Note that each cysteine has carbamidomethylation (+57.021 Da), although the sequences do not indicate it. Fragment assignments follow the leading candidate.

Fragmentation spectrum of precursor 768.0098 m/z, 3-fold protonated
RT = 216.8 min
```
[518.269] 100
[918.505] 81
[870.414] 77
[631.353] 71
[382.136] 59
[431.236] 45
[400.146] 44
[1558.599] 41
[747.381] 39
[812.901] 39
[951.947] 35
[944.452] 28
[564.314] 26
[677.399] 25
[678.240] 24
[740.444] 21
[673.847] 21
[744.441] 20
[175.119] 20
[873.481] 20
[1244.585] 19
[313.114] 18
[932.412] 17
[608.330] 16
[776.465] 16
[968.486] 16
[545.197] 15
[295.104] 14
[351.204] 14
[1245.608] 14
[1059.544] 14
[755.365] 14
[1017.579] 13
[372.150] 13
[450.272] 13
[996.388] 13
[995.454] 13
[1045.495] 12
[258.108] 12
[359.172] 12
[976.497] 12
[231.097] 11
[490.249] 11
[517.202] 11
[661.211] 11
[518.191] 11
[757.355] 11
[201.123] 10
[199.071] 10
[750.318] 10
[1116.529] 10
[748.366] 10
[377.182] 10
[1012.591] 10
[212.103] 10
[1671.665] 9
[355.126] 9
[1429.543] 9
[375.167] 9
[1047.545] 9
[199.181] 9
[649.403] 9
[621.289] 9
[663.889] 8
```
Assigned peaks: y1 +R at 175.119; y4 +GAQ at 431.236; y5 +S at 518.269; y6 +L at 631.353; y7 +I at 744.441; y8 +E at 873.481; y10 +GE at 1059.544; y11²⁺ +R at 608.330; y12²⁺ +M at 673.847; y13²⁺ +F at 747.381; y14²⁺ +M at 812.901; y15²⁺ +D at 870.414; y16²⁺ +Y at 951.947; y17²⁺ +S at 995.454; b2 +[Gln->pyro-Glu]-QS at 199.071; b3 +N at 313.114; b4 +S at 400.146; b6 +YD at 678.240; b12 at 1429.543; b13 +E at 1558.599; b14 +I at 1671.665; b3-H2O at 295.104; b4-H2O at 382.136; b5-H2O at 545.197; b6-NH3 at 661.211; a4 at 372.150; internal LS at 201.123
Proposed peptides:
1. [Gln->pyro-Glu]-QSNSYDMFMRGEEILSGAQR (prob. 99%)
Elemental formula: C96H148N28O34S2 | Theoretical neutral mass: 2301.0154 Da | Source protein: Aspartate--tRNA ligase, cytoplasmic (DARS1, P14868) | Protein positions: 412-431 | Species: Homo sapiens | Neutral mass: 2301.008 Da | Order not fixed by the main ion series: Q1-S2, G11-E12, G17-Q19

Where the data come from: The sample material stems from Homo sapiens. Experimental condition: material: high-grade serous ovarian tumour tissue; clinical group: high-grade serous ovarian cancer. The digest was prepared with trypsin. The fragments were produced by HCD.